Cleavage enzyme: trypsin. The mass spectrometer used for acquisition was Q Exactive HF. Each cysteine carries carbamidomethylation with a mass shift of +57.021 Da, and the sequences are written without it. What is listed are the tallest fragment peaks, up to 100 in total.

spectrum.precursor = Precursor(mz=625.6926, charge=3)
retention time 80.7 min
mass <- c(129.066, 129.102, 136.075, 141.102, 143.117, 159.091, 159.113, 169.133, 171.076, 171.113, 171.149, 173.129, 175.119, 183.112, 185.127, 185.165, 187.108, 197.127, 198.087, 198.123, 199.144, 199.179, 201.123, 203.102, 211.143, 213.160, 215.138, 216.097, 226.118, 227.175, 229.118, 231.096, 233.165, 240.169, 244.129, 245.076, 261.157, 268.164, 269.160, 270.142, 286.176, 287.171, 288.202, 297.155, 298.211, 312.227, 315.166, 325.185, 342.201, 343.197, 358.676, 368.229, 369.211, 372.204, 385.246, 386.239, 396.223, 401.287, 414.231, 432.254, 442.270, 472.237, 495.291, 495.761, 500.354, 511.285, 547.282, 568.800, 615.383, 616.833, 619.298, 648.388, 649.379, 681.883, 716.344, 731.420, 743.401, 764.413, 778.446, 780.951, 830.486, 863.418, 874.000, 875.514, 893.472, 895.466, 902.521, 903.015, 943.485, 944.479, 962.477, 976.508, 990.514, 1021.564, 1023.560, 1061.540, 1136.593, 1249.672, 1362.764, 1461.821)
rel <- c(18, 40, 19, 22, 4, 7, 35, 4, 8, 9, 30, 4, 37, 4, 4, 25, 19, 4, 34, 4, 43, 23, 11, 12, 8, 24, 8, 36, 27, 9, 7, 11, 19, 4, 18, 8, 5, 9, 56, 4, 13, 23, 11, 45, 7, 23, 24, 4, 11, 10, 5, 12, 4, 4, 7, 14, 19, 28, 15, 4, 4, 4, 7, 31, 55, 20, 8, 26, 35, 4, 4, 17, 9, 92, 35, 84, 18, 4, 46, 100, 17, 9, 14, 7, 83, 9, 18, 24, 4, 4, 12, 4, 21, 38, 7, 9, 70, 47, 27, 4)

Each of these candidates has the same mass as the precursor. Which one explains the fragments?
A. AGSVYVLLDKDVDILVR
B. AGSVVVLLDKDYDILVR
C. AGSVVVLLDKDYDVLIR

C

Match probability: 99%
Peak labels: 129.07 b2, 136.08 imm(Y), 159.11 internal SV-CO, 171.15 internal VV-CO, 175.12 y1, 185.17 internal VL-CO, 187.11 internal SV, 198.09 b3-H2O, 199.14 internal VV, 199.18 internal LL-CO, 201.12 internal LD-CO, 213.16 internal VL, 216.10 b3, 227.18 internal LL, 229.12 internal LD, 244.13 internal DK, 268.16 internal SVV-H2O, 286.18 internal SVV, 287.17 a4, 288.20 y2, 297.16 b4-H2O, 298.21 internal VVV, 312.23 internal VVL, 315.17 b4, 342.20 internal LLD, 343.20 internal GSVV, 385.25 internal SVVV, 386.24 a5, 396.22 b5-H2O, 401.29 y3, 414.23 b5, 472.24 internal LDKD, 495.29 b6-H2O, 500.35 y4, 511.29 y8^2+, 568.80 y9^2+, 615.38 y5, 616.83 y10-NH3^2+, 681.88 y11^2+, 731.42 y12^2+, 778.45 y6, 780.95 y13^2+, 830.49 y14^2+, 874.00 y15^2+, 893.47 y7, 902.52 y16^2+, 903.02 y16^2+ isotope, 1021.56 y8, 1136.59 y9, 1249.67 y10, 1362.76 y11, 1461.82 y12